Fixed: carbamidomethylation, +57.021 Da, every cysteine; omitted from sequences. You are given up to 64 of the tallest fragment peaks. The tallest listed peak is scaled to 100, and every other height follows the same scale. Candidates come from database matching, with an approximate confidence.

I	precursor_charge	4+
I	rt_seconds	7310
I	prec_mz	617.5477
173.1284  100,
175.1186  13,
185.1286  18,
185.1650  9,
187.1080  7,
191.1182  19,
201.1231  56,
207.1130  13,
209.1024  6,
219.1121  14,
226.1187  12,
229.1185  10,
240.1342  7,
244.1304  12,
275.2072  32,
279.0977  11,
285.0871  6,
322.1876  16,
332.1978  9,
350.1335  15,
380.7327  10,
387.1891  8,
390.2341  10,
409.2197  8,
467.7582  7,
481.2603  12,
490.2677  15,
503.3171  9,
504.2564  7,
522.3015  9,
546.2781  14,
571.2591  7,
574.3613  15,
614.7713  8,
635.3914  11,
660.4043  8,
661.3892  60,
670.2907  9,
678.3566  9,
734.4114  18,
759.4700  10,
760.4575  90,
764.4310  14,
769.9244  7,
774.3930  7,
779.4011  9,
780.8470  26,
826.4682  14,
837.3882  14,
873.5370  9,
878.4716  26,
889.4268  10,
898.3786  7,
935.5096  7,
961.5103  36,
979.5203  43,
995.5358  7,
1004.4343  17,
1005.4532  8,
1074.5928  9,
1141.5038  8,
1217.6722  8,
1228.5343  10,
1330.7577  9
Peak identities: y1 +R 175.1186; y3 +FS 409.2197; y4 +H 546.2781; y6 +VE 774.3930; y7 +D 889.4268; y8 +D 1004.4343; y9 +H 1141.5038; y9++ 571.2591; y10 +S 1228.5343; y10++ 614.7713; y13++ +GFQ 780.8470; y14++ +L 837.3882; b2 +AL 185.1286; b3 +F 332.1978; y11-NH3++ 670.2907
Peptide candidates:
1) ALFAYDLLGFQSHDDVEHFSR (prob. 0.99)
Chemical formula: C113H159N29O34
Error: +0.5 ppm
Explained intensity: 17%
Bond coverage: 12 of 20
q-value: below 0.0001
Taxon: Cupriavidus metallidurans
Observed mass: 2466.162 Da
Order taken from the database: A1-L2, A4-L7, G9-Q11, V16-E17, F19-S20

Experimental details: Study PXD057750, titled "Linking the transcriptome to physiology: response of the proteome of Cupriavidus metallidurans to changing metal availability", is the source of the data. Material from Cupriavidus metallidurans CH34 was analysed. Experimental condition: medium: Tris-buffered mineral salt medium with sodium gluconate. Protein digestion was performed with trypsin. Acquired on Orbitrap Exploris 480 with HCD.